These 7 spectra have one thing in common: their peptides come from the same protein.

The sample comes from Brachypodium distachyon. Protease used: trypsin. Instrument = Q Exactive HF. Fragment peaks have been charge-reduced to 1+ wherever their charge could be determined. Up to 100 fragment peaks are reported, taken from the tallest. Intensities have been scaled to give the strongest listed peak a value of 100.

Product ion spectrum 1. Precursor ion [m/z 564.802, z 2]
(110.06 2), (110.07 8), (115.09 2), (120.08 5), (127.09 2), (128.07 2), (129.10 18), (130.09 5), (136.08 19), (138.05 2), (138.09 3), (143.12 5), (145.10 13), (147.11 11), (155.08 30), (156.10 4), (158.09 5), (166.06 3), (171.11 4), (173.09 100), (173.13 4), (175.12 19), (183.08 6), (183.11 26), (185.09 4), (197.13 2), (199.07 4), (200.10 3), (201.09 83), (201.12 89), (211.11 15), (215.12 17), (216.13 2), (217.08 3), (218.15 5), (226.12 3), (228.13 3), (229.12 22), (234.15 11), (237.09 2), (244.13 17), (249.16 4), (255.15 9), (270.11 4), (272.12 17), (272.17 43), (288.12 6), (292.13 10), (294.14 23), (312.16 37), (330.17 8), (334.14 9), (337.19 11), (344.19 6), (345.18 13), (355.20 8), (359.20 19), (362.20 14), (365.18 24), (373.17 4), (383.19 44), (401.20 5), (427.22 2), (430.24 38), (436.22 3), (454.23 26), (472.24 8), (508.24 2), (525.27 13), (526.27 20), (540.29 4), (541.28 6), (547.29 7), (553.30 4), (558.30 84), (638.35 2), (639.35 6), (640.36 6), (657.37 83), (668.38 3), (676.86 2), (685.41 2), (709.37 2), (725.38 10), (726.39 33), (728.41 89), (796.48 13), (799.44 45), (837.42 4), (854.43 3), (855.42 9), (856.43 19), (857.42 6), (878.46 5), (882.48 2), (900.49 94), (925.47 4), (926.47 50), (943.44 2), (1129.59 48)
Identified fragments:
ion	m/z
y1	175.12
y2	272.17
y3	359.20
y4	430.24
y5	558.30
y6	657.37
y7	728.41
y8	799.44
y9	900.49
b2	229.12
b3	330.17
b4	401.20
b5	472.24
y1-NH3	158.09
y2-NH3	255.15
y5-H2O	540.29
y5-NH3	541.28
y6-H2O	639.35
y9-H2O	882.48
b2-H2O	211.11
b3-H2O	312.16
b4-H2O	383.19
b5-H2O	454.23
b6-H2O	553.30
a2	201.12
internal-AV-CO	143.12
internal-TA-CO	145.10
internal-TA-H2O	155.08
internal-AV	171.11
internal-TA	173.09
internal-SP	185.09
internal-QA	200.10
internal-TAA-H2O	226.12
internal-VQ	228.13
internal-TAA	244.13
Potential peptides:
  EVTAAVQASPR [0.99]

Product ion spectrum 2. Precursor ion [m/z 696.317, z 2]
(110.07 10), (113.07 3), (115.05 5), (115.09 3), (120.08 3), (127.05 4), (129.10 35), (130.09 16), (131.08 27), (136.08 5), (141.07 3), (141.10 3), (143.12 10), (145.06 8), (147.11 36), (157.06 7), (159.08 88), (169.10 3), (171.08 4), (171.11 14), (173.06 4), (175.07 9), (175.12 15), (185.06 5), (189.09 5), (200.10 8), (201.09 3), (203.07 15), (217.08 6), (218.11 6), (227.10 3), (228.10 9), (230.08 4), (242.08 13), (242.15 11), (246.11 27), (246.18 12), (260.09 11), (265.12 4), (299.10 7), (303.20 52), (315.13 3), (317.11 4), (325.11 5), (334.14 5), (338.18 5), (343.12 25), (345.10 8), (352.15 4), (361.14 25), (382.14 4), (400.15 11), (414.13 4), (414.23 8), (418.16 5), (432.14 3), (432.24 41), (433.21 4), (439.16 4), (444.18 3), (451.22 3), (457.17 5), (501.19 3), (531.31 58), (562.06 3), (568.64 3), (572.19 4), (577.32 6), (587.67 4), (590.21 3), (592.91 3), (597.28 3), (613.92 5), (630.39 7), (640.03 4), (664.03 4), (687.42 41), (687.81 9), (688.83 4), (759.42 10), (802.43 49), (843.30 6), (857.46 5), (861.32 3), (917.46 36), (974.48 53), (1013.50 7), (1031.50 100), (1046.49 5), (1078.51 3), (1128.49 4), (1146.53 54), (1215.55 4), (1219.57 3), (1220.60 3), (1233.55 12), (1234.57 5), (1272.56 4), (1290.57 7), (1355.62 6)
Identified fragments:
ion	m/z
y1	147.11
y2	246.18
y3	303.20
y4	432.24
y5	531.31
y6	630.39
y8	802.43
y9	917.46
y10	974.48
y11	1031.50
y12	1146.53
y13	1233.55
y14	1290.57
b2	159.08
b3	246.11
b4	361.14
b5	418.16
b7	590.21
b10	861.32
y1-H2O	129.10
y1-NH3	130.09
y4-H2O	414.23
y11-H2O	1013.50
y13-H2O	1215.55
y14-H2O	1272.56
b2-H2O	141.07
b3-H2O	228.10
b4-H2O	343.12
b5-H2O	400.15
b6-H2O	457.17
b7-H2O	572.19
b10-H2O	843.30
a2	131.08
a3	218.11
internal-GG	115.05
internal-GS-H2O	127.05
internal-GS	145.06
internal-DG	173.06
internal-SD-CO	175.07
internal-SD-H2O	185.06
internal-SD	203.07
internal-DGG	230.08
internal-GSD-H2O	242.08
internal-GSD	260.09
internal-GSDG	317.11
internal-DGGD	345.10
Potential peptides:
  TGSDGGDDGVVEGVK [0.99]

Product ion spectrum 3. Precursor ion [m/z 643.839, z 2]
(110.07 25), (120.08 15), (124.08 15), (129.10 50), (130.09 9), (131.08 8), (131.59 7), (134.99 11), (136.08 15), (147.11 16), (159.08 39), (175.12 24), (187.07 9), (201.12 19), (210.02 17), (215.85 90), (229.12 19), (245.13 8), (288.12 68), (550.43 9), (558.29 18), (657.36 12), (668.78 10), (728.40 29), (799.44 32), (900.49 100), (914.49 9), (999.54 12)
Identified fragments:
ion	m/z
y1	175.12
y5	558.29
y6	657.36
y7	728.40
y8	799.44
y9	900.49
y10	999.54
b2	159.08
b3	288.12
a2	131.08
internal-GE	187.07
internal-VT	201.12
internal-EV	229.12
Potential peptides:
  TGEVTAAVQASPR [0.99]

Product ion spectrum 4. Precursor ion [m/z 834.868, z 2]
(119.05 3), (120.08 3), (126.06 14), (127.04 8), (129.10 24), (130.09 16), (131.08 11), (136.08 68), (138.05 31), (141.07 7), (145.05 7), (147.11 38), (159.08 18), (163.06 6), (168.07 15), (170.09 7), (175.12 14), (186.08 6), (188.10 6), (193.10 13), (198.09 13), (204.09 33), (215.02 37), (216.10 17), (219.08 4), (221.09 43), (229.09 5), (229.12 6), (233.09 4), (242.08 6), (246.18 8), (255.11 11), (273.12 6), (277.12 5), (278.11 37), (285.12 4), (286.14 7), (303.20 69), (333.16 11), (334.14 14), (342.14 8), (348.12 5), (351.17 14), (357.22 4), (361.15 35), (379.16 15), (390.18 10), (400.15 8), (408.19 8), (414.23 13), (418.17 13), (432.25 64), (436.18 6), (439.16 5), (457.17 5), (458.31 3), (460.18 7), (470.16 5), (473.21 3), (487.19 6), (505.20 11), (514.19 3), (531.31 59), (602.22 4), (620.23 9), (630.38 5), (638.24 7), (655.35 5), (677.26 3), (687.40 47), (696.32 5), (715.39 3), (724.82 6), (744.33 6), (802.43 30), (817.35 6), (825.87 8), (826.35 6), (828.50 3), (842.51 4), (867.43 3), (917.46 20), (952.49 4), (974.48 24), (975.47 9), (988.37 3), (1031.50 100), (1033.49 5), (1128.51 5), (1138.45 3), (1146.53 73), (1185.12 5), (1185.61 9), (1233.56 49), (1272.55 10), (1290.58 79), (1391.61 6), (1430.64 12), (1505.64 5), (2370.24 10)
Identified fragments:
ion	m/z
y1	147.11
y2	246.18
y3	303.20
y4	432.25
y5	531.31
y6	630.38
y7	687.40
y8	802.43
y9	917.46
y10	974.48
y11	1031.50
y12	1146.53
y13	1233.56
y14	1290.58
y15²⁺	696.32
b2	221.09
b3	278.11
b4	379.16
b5	436.18
b7	638.24
y1-H2O	129.10
y1-NH3	130.09
y4-H2O	414.23
y12-H2O	1128.51
y16-H2O	1430.64
y17-H2O²⁺	744.33
b4-H2O	361.15
b5-H2O	418.17
b6-H2O	505.20
b7-H2O	620.23
b8-H2O	677.26
a2	193.10
a4	351.17
a5	408.19
p-H2O²⁺	825.87
p-NH3²⁺	826.35
internal-GT-CO	131.08
internal-GT-H2O	141.07
internal-GT	159.08
internal-GGT-H2O	198.09
internal-GGT	216.10
internal-VE	229.12
internal-GGTG	273.12
internal-VEG	286.14
Y immonium	136.08
Potential peptides:
  YGGTGSDGGDDGVVEGVK [0.99]

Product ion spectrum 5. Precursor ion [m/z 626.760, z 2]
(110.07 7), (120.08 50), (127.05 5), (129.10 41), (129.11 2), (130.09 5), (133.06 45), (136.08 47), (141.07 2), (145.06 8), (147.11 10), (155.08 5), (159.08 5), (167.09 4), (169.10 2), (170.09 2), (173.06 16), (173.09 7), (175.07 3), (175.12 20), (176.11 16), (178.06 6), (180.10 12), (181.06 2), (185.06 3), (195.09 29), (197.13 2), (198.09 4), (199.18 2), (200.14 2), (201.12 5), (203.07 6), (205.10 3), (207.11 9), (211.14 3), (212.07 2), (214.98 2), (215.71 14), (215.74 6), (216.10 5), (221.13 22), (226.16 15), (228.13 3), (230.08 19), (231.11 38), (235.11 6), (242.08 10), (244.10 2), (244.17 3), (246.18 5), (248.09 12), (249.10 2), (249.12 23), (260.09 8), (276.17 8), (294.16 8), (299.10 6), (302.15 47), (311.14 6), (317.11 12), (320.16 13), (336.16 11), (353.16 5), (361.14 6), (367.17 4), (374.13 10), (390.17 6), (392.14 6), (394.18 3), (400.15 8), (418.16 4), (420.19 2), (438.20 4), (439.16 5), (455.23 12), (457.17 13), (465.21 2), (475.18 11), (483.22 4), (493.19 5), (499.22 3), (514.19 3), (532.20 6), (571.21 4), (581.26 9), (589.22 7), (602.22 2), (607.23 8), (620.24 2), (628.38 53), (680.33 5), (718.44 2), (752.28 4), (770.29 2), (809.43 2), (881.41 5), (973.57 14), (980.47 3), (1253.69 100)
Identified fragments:
ion	m/z
y2	133.06
y3	248.09
y5	392.14
y6	493.19
y8	607.23
y9	770.29
b2	249.12
b3	320.16
b4	483.22
y3-H2O	230.08
y4-H2O	317.11
y5-H2O	374.13
y6-H2O	475.18
y7-H2O	532.20
y8-H2O	589.22
y9-H2O	752.28
b2-H2O	231.11
b3-H2O	302.15
b4-H2O	465.21
a2	221.13
a4	455.23
internal-GGT-H2O	198.09
internal-GGT	216.10
internal-GSD-H2O	242.08
internal-GSD	260.09
internal-TAY	336.16
internal-TAYY	499.22
F immonium	120.08
Y immonium	136.08
Potential peptides:
  FTAYYGGTGSDGG [0.99]

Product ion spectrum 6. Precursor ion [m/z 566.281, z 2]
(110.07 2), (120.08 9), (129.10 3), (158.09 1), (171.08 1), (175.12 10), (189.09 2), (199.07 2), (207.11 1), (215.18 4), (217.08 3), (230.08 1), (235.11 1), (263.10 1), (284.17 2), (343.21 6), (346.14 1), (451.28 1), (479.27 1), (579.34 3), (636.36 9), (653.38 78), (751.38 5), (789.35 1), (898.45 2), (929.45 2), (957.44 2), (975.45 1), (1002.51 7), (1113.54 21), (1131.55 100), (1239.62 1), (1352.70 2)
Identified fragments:
ion	m/z
y1	175.12
y3	343.21
y6	653.38
y9	1002.51
b2	217.08
b7	789.35
b9	957.44
y1-NH3	158.09
y5-NH3	579.34
y6-NH3	636.36
y7-NH3	751.38
y8-NH3	898.45
b2-H2O	199.07
b3-H2O	346.14
a2	189.09
a9	929.45
p	1131.55
internal-SF-CO	207.11
internal-SF	235.11
internal-FD	263.10
F immonium	120.08
Potential peptides:
  ESFDGPRPAR [0.99]

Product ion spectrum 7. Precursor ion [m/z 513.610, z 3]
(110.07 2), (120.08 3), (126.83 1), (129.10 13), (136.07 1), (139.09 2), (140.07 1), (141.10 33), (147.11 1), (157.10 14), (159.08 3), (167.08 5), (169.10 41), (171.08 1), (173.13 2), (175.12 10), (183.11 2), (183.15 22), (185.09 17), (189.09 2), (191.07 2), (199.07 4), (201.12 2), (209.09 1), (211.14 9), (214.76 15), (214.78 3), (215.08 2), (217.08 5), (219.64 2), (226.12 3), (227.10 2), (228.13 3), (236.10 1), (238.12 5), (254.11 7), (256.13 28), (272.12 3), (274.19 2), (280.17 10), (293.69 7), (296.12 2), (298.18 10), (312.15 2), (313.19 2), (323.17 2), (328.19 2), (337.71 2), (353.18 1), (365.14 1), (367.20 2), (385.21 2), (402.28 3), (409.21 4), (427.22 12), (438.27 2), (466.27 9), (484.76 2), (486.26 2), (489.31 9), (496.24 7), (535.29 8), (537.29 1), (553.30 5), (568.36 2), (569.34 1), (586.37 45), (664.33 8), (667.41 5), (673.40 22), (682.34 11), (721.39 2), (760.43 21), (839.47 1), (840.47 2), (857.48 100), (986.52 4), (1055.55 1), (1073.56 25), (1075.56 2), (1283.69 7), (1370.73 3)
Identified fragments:
ion	m/z
y1	175.12
y2	274.19
y3	402.28
y4	489.31
y5	586.37
y5²⁺	293.69
y6	673.40
y7	760.43
y8	857.48
y9	986.52
y10	1073.56
y10²⁺	537.29
y12	1283.69
y13	1370.73
y14²⁺	721.39
b2	169.10
b3	256.13
b4	353.18
b5	466.27
b6	553.30
b7	682.34
y5-H2O	568.36
y5-NH3	569.34
y6-H2O²⁺	328.19
y8-H2O	839.47
y9-H2O²⁺	484.76
y10-H2O	1055.55
b3-H2O	238.12
b6-H2O	535.29
b7-H2O	664.33
a2	141.10
a3	228.13
a5	438.27
internal-SP-CO	157.10
internal-AS	159.08
internal-SP-H2O	167.08
internal-IS-CO	173.13
internal-IS-H2O	183.11
internal-PI-CO	183.15
internal-SP	185.09
internal-SE-CO	189.09
internal-SE-H2O	199.07
internal-IS	201.12
internal-EP-H2O	209.09
internal-PI	211.14
internal-SE	217.08
internal-EP	227.10
internal-PSS-H2O	254.11
internal-PSS	272.12
internal-SPI-H2O	280.17
internal-SPI	298.18
internal-PSK	313.19
internal-SPIS	385.21
internal-PISE	427.22
Potential peptides:
  PASPISEPSSPSKVR [0.99]

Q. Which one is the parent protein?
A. Uncharacterized protein (LOC100827723, I1IQE0).

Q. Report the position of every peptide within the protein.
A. ESFDGPRPAR (74-83), PASPISEPSSPSKVR (86-100), FTAYYGGTGSDGG (101-113), YGGTGSDGGDDGVVEGVK (105-122), TGSDGGDDGVVEGVK (108-122), TGEVTAAVQASPR (196-208), EVTAAVQASPR (198-208).

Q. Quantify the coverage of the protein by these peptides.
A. 60 of its 221 residues (27%).